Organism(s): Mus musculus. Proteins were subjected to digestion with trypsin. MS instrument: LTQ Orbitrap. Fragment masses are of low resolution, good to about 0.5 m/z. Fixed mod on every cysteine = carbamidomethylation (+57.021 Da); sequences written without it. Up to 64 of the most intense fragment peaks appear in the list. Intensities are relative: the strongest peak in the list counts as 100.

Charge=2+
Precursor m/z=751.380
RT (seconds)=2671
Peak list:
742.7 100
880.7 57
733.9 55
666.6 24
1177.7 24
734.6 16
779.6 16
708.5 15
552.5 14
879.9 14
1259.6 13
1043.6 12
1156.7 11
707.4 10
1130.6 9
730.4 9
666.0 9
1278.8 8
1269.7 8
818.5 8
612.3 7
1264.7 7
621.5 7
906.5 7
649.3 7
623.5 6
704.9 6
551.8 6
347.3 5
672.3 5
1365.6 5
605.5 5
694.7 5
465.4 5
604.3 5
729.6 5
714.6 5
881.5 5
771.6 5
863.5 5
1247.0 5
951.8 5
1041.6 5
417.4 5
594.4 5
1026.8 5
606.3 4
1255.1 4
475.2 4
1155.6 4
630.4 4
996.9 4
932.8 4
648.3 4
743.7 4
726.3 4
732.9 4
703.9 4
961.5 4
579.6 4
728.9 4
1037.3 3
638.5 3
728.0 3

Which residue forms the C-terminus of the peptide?
Arginine, written R.

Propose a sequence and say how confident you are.
#1 IEESYTLNSNLGR[+6.0201] - 99%

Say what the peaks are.
465.4 = y4; 552.5 = y5; 594.4 = a5; 604.3 = b5-H2O; 648.3 = y6-H2O; 649.3 = y6-NH3; 666.6 = y6; 742.7 = precursor-H2O²⁺; 779.6 = y7; 818.5 = b7-H2O; 863.5 = y8-NH3; 880.7 = y8; 881.5 = y8+i; 1043.6 = y9; 1130.6 = y10; 1259.6 = y11; 1264.7 = b11